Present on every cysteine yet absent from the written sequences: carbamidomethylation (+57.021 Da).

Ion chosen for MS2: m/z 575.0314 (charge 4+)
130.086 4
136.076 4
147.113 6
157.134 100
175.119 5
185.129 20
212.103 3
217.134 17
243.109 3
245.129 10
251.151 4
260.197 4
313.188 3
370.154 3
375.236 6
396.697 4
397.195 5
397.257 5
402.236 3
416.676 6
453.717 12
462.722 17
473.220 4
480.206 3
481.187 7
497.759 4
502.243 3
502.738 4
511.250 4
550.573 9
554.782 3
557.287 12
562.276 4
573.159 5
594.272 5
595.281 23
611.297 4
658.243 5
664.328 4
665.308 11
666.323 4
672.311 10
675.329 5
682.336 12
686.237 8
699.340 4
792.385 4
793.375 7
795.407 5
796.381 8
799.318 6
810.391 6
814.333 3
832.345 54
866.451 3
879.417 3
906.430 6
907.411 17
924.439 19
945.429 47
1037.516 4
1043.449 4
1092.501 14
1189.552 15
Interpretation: AIQTMHLAQNPFICDCHLK, almost certain, 99%
Molecular formula: C99H157N29O28S3
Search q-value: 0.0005
Source protein: Slit homolog 2 protein (SLIT2, O94813)
Position in protein: 421-439
Species: Homo sapiens
Residues the ladder does not order: A1-I2, T4-H6, L7-A8
Annotated peaks: y1-NH3 = 130.086, y1 = 147.113, a2 = 157.134, b2 = 185.129, int. NP = 212.103, int. PF-CO = 217.134, int. QN = 243.109, int. PF = 245.129, int. HL = 251.151, y2 = 260.197, b3 = 313.188, int. TMH = 370.154, y3 = 397.257, y6²⁺ = 416.676, y7²⁺ = 473.220, b9²⁺ = 497.759, b10²⁺ = 554.782, y4 = 557.287, int. CDCH = 573.159, y9²⁺ = 595.281, b6-H2O = 664.328, b6-NH3 = 665.308, y5 = 672.311, b6 = 682.336, y6-H2O = 814.333, y6 = 832.345, b8 = 866.451, y7 = 945.429, y8 = 1092.501, y9 = 1189.552

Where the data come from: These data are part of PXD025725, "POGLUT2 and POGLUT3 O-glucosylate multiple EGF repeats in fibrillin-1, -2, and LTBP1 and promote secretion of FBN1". In terms of species, the sample is from Homo sapiens. Sample conditions: strain: HEK293T; material: recombinant protein purified from conditioned medium; genotype: wild type; protein: FBN1 C-terminal fragment. Cleavage enzyme: trypsin. Which instrument and fragmentation? Q Exactive and HCD.